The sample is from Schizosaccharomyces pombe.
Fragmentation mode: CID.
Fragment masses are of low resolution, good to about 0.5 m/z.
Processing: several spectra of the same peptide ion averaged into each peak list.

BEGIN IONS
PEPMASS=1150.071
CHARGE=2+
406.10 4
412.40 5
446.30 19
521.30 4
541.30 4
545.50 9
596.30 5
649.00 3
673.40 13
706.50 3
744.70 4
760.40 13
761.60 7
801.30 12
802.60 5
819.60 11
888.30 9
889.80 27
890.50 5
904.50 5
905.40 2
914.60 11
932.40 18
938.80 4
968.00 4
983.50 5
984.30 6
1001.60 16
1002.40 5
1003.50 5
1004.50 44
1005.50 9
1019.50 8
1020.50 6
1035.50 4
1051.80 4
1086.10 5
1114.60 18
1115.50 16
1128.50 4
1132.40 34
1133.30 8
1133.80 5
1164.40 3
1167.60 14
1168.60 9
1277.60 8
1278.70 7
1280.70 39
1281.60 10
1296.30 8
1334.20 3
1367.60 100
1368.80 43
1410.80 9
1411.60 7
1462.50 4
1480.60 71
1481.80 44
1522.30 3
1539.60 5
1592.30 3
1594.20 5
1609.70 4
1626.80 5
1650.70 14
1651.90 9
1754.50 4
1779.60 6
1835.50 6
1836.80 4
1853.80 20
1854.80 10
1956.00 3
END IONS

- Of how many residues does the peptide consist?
  It contains 21 residues.

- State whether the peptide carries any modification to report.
  No, none to report.

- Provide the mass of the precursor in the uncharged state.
  Taking the proton mass 1.00728 off the m/z and then multiplying by 2 gives 2298.127 Da.

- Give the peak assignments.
  446.30 [y4]; 545.50 [y5]; 673.40 [y7]; 760.40 [y8]; 1004.50 [y10]; 1167.60 [y11]; 1280.70 [y12]; 1367.60 [y13]; 1480.60 [y14]; 1650.70 [y16]; 889.80 [y17++]; 406.10 [b3]; 521.30 [b4]; 932.40 [b8]; 1019.50 [b9]; 1132.40 [b10]; 1410.80 [b12]; 1539.60 [b13]; 1626.80 [b14]; 1853.80 [b17]; 801.30 [b7-H2O]; 1114.60 [b10-H2O]; 1277.60 [b11-H2O]; 1609.70 [b14-NH3]; 1836.80 [b17-NH3]; 904.50 [a8]; 761.60 [y8 isotope]; 1005.50 [y10 isotope]; 1020.50 [b9 isotope]; 1133.30 [b10 isotope]; 1168.60 [y11 isotope]; 1281.60 [y12 isotope]; 1854.80 [b17 isotope]

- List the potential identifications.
  FEEDQGILSLYDESGAVTVVK, probability 0.99

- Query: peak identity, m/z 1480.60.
  The identity of the m/z 1480.60 peak is y14: the last 14 residues (LSLYDESGAVTVVK), charge 1+.

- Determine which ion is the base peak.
  The m/z 1367.60 peak is y13, meaning the last 13 residues (SLYDESGAVTVVK), charge 1+.